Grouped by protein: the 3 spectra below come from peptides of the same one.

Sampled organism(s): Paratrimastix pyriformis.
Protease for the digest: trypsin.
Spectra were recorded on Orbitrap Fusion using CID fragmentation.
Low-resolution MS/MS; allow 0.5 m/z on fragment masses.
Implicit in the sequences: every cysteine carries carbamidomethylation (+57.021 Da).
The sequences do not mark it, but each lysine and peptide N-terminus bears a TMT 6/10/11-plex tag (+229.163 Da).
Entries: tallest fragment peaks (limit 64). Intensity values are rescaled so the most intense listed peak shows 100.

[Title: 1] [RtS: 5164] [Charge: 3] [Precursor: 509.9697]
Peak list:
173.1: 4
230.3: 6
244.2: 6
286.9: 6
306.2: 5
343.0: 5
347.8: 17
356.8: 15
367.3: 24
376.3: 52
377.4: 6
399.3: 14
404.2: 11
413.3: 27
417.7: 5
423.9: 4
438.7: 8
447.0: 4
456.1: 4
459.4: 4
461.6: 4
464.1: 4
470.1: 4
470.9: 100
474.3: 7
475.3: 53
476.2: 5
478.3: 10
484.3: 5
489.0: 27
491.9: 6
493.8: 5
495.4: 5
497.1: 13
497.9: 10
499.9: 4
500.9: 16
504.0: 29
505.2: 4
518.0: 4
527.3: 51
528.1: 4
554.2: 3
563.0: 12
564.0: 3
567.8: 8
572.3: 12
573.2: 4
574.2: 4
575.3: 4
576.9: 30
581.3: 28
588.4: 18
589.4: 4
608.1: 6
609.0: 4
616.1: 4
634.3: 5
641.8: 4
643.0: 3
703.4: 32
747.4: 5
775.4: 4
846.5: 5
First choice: HPM[Oxidation]TLDLVK
Confidence: secure
Annotated peaks: 347.8 b4-H2O²⁺, 356.8 b4²⁺, 367.3 b1, 376.3 y1, 377.4 y1 iso1, 404.2 b5-H2O²⁺, 413.3 b5²⁺, 459.4 y6²⁺, 470.9 b6²⁺, 475.3 y2, 476.2 y2 iso1, 504.0 precursor-H2O³⁺, 527.3 b7²⁺, 567.8 b8-H2O²⁺, 576.9 b8²⁺, 581.3 y8²⁺, 588.4 y3, 589.4 y3 iso1, 703.4 y4

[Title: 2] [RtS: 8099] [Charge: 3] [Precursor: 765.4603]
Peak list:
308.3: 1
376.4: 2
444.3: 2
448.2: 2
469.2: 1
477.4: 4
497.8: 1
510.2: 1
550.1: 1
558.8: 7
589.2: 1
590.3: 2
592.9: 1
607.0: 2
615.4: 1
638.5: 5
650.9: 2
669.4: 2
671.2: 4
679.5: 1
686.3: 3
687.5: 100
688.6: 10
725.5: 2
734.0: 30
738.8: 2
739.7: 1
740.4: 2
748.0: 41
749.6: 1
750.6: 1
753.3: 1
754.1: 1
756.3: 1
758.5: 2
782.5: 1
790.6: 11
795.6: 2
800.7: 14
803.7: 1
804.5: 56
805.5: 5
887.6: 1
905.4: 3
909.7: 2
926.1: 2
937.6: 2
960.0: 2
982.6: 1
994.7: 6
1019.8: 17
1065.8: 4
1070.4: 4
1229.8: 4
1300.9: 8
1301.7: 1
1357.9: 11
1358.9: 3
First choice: TLNLSFNPLAGHLPLTK
Confidence: secure
Annotated peaks: 376.4 y1, 477.4 y2, 638.5 y10²⁺, 687.5 y4, 688.6 y4 iso1, 748.0 b12²⁺, 800.7 y5, 804.5 b13²⁺, 937.6 y6, 994.7 y7, 1019.8 b7, 1065.8 y8, 1229.8 b9, 1300.9 b10, 1357.9 b11, 1358.9 b11 iso1

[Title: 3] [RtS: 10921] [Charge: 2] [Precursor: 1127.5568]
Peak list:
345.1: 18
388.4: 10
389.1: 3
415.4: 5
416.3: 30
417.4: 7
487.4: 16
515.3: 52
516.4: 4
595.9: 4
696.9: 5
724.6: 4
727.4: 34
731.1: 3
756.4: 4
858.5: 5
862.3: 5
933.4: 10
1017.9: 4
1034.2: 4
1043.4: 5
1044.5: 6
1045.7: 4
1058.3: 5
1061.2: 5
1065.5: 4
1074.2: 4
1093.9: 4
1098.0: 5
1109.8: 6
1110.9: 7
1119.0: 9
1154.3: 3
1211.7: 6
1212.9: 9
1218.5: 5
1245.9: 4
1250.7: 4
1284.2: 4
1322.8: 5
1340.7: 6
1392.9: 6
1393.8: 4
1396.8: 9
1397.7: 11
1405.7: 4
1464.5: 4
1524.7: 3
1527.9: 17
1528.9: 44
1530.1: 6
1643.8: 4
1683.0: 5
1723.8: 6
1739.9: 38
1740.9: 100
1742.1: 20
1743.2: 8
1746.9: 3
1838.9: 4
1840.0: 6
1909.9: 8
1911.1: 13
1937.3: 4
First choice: DAVPDMGQFMAMWLISGR
Confidence: secure
Annotated peaks: 345.1 b1, 388.4 a2, 415.4 y4-NH3, 416.3 b2, 417.4 b2 iso1, 487.4 a3, 515.3 b3, 516.4 b3 iso1, 727.4 b5, 858.5 b6, 933.4 y8, 1043.4 b8, 1211.7 y10, 1322.8 y11-NH3, 1392.9 b11, 1393.8 b11 iso1, 1396.8 y12, 1527.9 y13, 1739.9 y15, 1838.9 y16, 1909.9 y17

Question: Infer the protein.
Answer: Ubiquitinconjugating enzyme subfamily protein (PAPYR_6789, A0ABQ8UK41).

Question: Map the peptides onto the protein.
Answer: DAVPDMGQFMAMWLISGR (371-388), TLNLSFNPLAGHLPLTK (828-844), HPMTLDLVK (1325-1333).

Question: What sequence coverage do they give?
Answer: 44 of 1479 residues, which is 3%.